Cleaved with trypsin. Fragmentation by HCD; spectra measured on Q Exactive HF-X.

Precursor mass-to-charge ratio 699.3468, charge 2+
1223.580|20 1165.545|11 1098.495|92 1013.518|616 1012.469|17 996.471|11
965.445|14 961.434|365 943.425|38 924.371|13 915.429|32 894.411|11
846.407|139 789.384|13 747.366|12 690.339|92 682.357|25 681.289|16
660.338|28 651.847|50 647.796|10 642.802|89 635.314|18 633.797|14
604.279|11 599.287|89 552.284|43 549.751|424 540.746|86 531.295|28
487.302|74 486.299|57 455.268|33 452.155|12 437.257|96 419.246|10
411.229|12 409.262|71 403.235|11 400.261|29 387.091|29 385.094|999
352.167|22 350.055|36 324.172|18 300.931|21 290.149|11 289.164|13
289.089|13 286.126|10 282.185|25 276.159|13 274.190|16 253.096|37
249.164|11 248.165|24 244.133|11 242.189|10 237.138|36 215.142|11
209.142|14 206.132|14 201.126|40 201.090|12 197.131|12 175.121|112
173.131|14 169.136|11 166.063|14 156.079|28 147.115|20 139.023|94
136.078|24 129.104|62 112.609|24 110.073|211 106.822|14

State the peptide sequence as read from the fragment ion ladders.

The precursor at m/z 699.3468 with charge 2+ has a neutral mass of 1396.679 Da.

y series, C-terminal residue first, counted from water plus a proton (19.018):
y1 175.121: +156.103 = R
y2 290.149: +115.028 = D
y3 403.235: +113.086 = L/I
y4 531.295: +128.060 = Q
y5 660.338: +129.043 = E
y6 789.384: +129.046 = E
y7 846.407: +57.023 = G
y8 961.434: +115.027 = perhaps D
y9 1098.495: +137.061 = H
Taking the last y ion from MH+ leaves 299.19 = a gap, left open

Series: b; read from: N-terminus; start: a proton (1.007):
b2 201.126: +200.119 = a gap, perhaps L/I + S, or T + V
b4 437.257: +236.131 = a gap, perhaps H + V
b5 552.284: +115.027 = perhaps D

Given the precursor mass, the b ion at 201.126 and the y ion at 1098.495 break bonds that are 99.07 apart: V

Partial sequence: [200.119]VH[115.027]GEEQLDR. I and L are not distinguished.

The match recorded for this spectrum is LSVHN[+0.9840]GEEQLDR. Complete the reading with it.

The gap of 200.119 is LS, calculated 200.116.
The gap of 115.027 is N[+0.9840], calculated 115.027.
Peptide mass: 1396.658 Da (calculated).

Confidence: confident, 99%
Fragment annotation:
175.121 y1
290.149 y2
403.235 y3
531.295 y4
660.338 y5
789.384 y6
846.407 y7
961.434 y8
1098.495 y9
549.751 y9++
599.287 y10++
642.802 y11++
201.126 b2
437.257 b4
552.284 b5
1223.580 b11
943.425 y8-H2O
540.746 y9-H2O++
633.797 y11-H2O++
282.185 b3-H2O
419.246 b4-H2O
173.131 a2
409.262 a4
690.339 p-H2O++
209.142 internal VH-CO
237.138 internal VH
253.096 internal HN[+0.9840]
324.172 internal SVH
352.167 internal VHN[+0.9840]
110.073 imm H